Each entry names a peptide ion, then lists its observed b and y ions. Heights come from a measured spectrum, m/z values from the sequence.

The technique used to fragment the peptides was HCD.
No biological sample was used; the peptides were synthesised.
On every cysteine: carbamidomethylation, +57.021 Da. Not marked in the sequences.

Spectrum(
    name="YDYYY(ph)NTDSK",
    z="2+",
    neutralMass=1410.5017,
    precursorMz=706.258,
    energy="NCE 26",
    mz=np.array([1248.446, 1178.371, 1133.419, 970.355, 848.254, 807.292, 624.726, 605.224, 567.213, 564.262, 485.681, 450.219, 442.161, 349.172, 279.098, 234.145, 147.113]),
    intensity=np.array([30, 1, 65, 75, 3, 70, 5, 4, 100, 17, 8, 7, 30, 6, 62, 23, 5]),
    label=["y9", "b8", "y8", "y7", "b5", "y6", "y9^2", "b4", "y8^2", "y5", "y7^2", "y4", "b3", "y3", "b2", "y2", "y1"]
)

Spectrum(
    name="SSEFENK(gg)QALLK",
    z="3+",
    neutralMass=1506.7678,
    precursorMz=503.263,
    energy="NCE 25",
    mz=np.array([1248.585, 1204.668, 1135.501, 1057.600, 936.406, 928.557, 814.515, 710.875, 694.268, 667.359, 624.796, 602.838, 580.225, 572.377, 568.254, 532.736, 529.304, 468.707, 464.782, 451.182, 444.318, 407.761, 373.281, 304.114, 286.692, 260.197, 175.071, 147.113]),
    intensity=np.array([2, 1, 2, 7, 3, 11, 8, 56, 3, 90, 1, 100, 5, 49, 4, 3, 17, 5, 23, 8, 45, 16, 20, 13, 2, 34, 57, 41]),
    label=["b10", "y9", "b9", "y8", "b7", "y7", "y6", "y11^2", "b6", "y10^2", "b10^2", "y9^2", "b5", "y5", "b9^2", "b8^2", "y8^2", "b7^2", "y7^2", "b4", "y4", "y6^2", "y3", "b3", "y5^2", "y2", "b2", "y1"]
)

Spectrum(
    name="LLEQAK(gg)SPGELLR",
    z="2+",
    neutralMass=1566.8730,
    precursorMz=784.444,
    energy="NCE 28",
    mz=np.array([1341.712, 1280.684, 1212.670, 1084.611, 1013.574, 884.484, 797.452, 771.436, 727.902, 684.404, 671.360, 606.838, 587.351, 555.314, 542.809, 507.291, 484.277, 401.287, 356.218, 288.203, 227.175, 175.119]),
    intensity=np.array([21, 3, 23, 51, 56, 17, 27, 100, 24, 76, 29, 14, 5, 17, 6, 3, 10, 12, 15, 8, 24, 10]),
    label=["y11", "b11", "y10", "y9", "y8", "b7", "b6", "y7", "y12^2", "y6", "y11^2", "y10^2", "y5", "b5", "y9^2", "y8^2", "b4", "y3", "b3", "y2", "b2", "y1"]
)

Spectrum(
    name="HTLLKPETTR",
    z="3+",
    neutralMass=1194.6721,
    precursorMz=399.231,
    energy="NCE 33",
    mz=np.array([844.489, 731.405, 603.310, 529.814, 506.257, 479.290, 465.282, 422.748, 377.214, 366.206, 352.198, 345.719, 302.158, 276.167, 239.114, 175.119]),
    intensity=np.array([6, 9, 100, 3, 43, 1, 10, 1, 44, 8, 24, 2, 58, 5, 56, 14]),
    label=["y7", "y6", "y5", "y9^2", "y4", "y8^2", "b4", "y7^2", "y3", "y6^2", "b3", "b6^2", "y5^2", "y2", "b2", "y1"]
)

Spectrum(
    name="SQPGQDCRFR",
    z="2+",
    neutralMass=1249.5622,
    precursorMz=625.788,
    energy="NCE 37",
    mz=np.array([1076.458, 1035.479, 938.426, 929.389, 753.346, 638.319, 613.258, 582.272, 518.243, 478.288, 469.717, 322.187, 216.098, 175.119]),
    intensity=np.array([3, 14, 4, 2, 3, 21, 2, 3, 100, 2, 3, 11, 43, 23]),
    label=["b9", "y8", "y7", "b8", "y5", "y4", "b6", "y9^2", "y8^2", "y3", "y7^2", "y2", "b2", "y1"]
)

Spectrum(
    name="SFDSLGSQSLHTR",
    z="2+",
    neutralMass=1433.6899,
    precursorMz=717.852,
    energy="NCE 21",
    mz=np.array([1200.597, 1159.538, 998.538, 885.454, 828.432, 613.342, 600.802, 550.251, 543.289, 526.310, 499.773, 437.167, 413.226, 276.167, 175.119]),
    intensity=np.array([27, 29, 15, 100, 27, 19, 46, 19, 41, 15, 19, 12, 29, 18, 20]),
    label=["y11", "b11", "y9", "y8", "y7", "y5", "y11^2", "b5", "y10^2", "y4", "y9^2", "b4", "y3", "y2", "y1"]
)

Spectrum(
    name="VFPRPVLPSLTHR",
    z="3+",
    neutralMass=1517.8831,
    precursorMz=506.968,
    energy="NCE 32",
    mz=np.array([1019.600, 993.588, 809.503, 710.394, 696.419, 636.880, 613.342, 588.354, 526.310, 500.298, 413.226, 355.701, 247.144, 175.119]),
    intensity=np.array([9, 1, 18, 40, 11, 100, 16, 1, 7, 1, 7, 21, 8, 8]),
    label=["y9", "b9", "b7", "y6", "b6", "y11^2", "y5", "y10^2", "y4", "b4", "y3", "y6^2", "b2", "y1"]
)

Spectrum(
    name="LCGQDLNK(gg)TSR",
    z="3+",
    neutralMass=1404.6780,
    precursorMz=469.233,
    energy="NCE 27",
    mz=np.array([1132.571, 1075.549, 947.490, 832.464, 801.356, 719.379, 687.313, 646.804, 605.337, 574.229, 566.789, 538.278, 522.251, 474.249, 459.202, 416.735, 363.199, 360.193, 331.143, 303.172, 274.122, 262.151, 175.119]),
    intensity=np.array([2, 3, 34, 19, 3, 67, 6, 100, 51, 48, 78, 19, 4, 12, 8, 19, 100, 15, 3, 13, 49, 31, 11]),
    label=["y9", "y8", "y7", "y6", "b7", "y5", "b6", "y10^2", "y4", "b5", "y9^2", "y8^2", "b8^2", "y7^2", "b4", "y6^2", "y3", "y5^2", "b3", "y4^2", "b2", "y2", "y1"]
)